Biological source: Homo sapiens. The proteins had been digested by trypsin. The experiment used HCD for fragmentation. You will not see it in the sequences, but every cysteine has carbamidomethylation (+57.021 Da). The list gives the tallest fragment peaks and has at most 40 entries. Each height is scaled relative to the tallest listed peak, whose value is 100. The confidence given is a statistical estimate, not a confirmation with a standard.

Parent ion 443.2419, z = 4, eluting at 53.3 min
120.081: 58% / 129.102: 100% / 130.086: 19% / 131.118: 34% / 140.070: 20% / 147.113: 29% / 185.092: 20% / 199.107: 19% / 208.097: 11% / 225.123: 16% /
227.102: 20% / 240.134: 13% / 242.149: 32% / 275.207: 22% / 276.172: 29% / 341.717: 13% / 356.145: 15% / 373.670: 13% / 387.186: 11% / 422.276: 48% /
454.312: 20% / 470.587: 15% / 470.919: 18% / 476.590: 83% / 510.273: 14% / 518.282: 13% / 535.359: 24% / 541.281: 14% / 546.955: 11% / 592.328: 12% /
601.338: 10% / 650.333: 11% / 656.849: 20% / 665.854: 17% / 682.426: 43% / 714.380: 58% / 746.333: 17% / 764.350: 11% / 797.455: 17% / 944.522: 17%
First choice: LQTPEEKFDFLFKK
Estimated probability: 99%
Modifications: none
Chemical formula: C85H128N18O23
Monoisotopic mass: 1768.9400 Da
Cleavages seen: 11 of 13
Protein's organism: Homo sapiens
Neutral mass: 1768.938 Da
Order not fixed by the main ion series: L1-Q2, E6-K7
Annotation: imm(F) at 120.081, y1-H2O at 129.102, y1-NH3 at 130.086, y1 at 147.113, int. TP at 199.107, b2-NH3 at 225.123, int. PE at 227.102, b2 at 242.149, y2 at 275.207, int. KF at 276.172, y5++ at 341.717, int. PEE at 356.145, int. EEK at 387.186, y3 at 422.276, y11+++ at 476.590, y12+++ at 510.273, y4 at 535.359, y9-H2O++ at 592.328, y9++ at 601.338, y10-H2O++ at 656.849, y10++ at 665.854, y5 at 682.426, y11++ at 714.380, int. PEEKFD at 746.333, y6 at 797.455, y7 at 944.522